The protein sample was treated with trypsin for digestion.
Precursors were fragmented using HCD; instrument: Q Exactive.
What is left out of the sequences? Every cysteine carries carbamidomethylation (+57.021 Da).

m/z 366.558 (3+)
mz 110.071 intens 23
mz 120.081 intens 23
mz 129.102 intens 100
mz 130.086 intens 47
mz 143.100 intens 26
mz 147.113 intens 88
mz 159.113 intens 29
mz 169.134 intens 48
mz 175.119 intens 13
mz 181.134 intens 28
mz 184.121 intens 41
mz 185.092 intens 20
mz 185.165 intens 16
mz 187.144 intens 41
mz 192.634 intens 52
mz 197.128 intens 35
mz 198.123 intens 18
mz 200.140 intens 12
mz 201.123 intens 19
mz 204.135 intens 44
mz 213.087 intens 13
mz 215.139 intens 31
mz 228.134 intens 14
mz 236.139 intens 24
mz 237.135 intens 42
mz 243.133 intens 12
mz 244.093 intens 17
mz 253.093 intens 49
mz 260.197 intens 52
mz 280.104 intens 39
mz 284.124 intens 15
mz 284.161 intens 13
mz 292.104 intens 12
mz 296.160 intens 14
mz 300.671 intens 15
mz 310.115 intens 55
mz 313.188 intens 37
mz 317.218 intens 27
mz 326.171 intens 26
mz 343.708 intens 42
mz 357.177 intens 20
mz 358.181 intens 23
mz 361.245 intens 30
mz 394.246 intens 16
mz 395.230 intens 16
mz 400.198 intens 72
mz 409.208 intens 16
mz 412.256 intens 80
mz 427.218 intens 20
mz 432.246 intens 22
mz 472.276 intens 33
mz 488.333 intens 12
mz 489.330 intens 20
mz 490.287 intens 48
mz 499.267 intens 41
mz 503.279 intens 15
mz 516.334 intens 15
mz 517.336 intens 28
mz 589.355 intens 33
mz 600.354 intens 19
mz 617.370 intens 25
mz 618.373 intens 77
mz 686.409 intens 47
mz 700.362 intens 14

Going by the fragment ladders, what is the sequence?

The neutral mass of the precursor (m/z 366.558, 3+) is 1096.652 Da.

Here is the y series, read from the C-terminus and starting from water plus a proton (19.018):
y1 147.113: +128.095 = K
y2 260.197: +113.084 = L/I
y3 361.245: +101.048 = T
y4 490.287: +129.042 = E
y5 589.355: +99.068 = V
y6 686.409: +97.054 = P
Whole peptide (MH+) minus the last y ion: 411.25 = unidentified residues

For the b series, read from the N-terminus and start from a proton (1.007):
b? 313.188: +312.181 = unidentified residues
b? 412.256: +99.068 = V

Combined: {312.181}VPVETLK. These steps give only the mass of each gap. Mass does not tell L from I, so L stands for either.

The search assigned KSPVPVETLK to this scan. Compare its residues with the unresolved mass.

- KSP: calculated 312.180, observed 312.181
Whole peptide: calculated 1096.649 Da, measured 1096.652.

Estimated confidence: 99%
Fragment ions: 129.102: y_1-H2O; 130.086: y_1-NH3; 147.113: y_1; 198.123: b_2-H2O; 237.135: y_4-NH3++; 260.197: y_2; 284.161: int(SPV); 296.160: b_3-NH3; 313.188: b_3; 326.171: int(PVE); 343.708: y_6++; 361.245: y_3; 394.246: b_4-H2O; 395.230: b_4-NH3; 412.256: b_4; 427.218: int(PVET); 472.276: y_4-H2O; 490.287: y_4; 589.355: y_5; 686.409: y_6